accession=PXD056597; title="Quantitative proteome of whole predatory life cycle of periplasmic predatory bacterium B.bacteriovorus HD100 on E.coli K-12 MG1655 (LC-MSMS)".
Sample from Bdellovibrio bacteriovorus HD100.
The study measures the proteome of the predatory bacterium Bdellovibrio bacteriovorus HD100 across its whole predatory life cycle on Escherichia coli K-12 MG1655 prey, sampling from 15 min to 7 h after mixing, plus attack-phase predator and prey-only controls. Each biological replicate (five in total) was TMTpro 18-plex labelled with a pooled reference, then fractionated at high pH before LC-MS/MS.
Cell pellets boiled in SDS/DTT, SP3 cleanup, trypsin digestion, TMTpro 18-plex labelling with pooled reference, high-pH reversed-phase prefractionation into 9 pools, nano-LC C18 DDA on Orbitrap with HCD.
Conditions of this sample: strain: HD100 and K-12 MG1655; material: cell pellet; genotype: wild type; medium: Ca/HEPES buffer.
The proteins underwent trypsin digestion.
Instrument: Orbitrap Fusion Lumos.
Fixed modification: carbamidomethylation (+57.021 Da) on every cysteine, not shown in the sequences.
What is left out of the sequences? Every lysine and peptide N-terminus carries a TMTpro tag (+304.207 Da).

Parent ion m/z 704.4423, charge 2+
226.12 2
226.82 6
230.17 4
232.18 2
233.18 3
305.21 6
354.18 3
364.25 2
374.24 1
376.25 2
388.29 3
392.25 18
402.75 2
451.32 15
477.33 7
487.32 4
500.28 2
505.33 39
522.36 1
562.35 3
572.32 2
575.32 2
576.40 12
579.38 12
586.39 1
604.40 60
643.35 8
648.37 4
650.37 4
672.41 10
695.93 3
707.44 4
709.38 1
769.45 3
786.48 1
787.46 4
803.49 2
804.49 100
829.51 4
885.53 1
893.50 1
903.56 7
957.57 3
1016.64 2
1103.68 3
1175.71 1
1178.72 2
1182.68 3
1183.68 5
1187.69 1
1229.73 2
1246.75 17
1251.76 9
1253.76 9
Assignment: SLVPQQK
Certainty: very high
Modified residues: only the fixed ones | Calculated mass: 1406.8742 Da | Precursor error: -3.0 ppm | Share of listed intensity explained: 73% | Cleavages seen: 6 of 6 | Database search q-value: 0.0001 | From protein: Tail-specific protease (prc, Q6MP94) | Location: 662-668 | Order not fixed by the main ion series: none
Annotation:
226.12 2 int PQ
226.82 6 unknown
230.17 4 unknown
232.18 2 unknown
233.18 3 unknown
305.21 6 whole tag
354.18 3 int PQQ
364.25 2 a1
374.24 1 unknown
376.25 2 unknown
388.29 3 unknown
392.25 18 b1
402.75 2 y4^2
451.32 15 y1
477.33 7 a2
487.32 4 b2-H2O
500.28 2 unknown
505.33 39 b2
522.36 1 unknown
562.35 3 y2-NH3
572.32 2 unknown
575.32 2 unknown
576.40 12 a3
579.38 12 y2
586.39 1 b3-H2O
604.40 60 b3
643.35 8 unknown
648.37 4 unknown
650.37 4 unknown
672.41 10 unknown
695.93 3 precursor-NH3^2
707.44 4 y3
709.38 1 unknown
769.45 3 unknown
786.48 1 y4-H2O
787.46 4 y4-NH3
803.49 2 unknown
804.49 100 y4
829.51 4 b5
885.53 1 unknown
893.50 1 unknown
903.56 7 y5
957.57 3 b6
1016.64 2 y6
1103.68 3 unknown
1175.71 1 unknown
1178.72 2 unknown
1182.68 3 unknown
1183.68 5 unknown
1187.69 1 unknown
1229.73 2 unknown
1246.75 17 unknown
1251.76 9 unknown
1253.76 9 unknown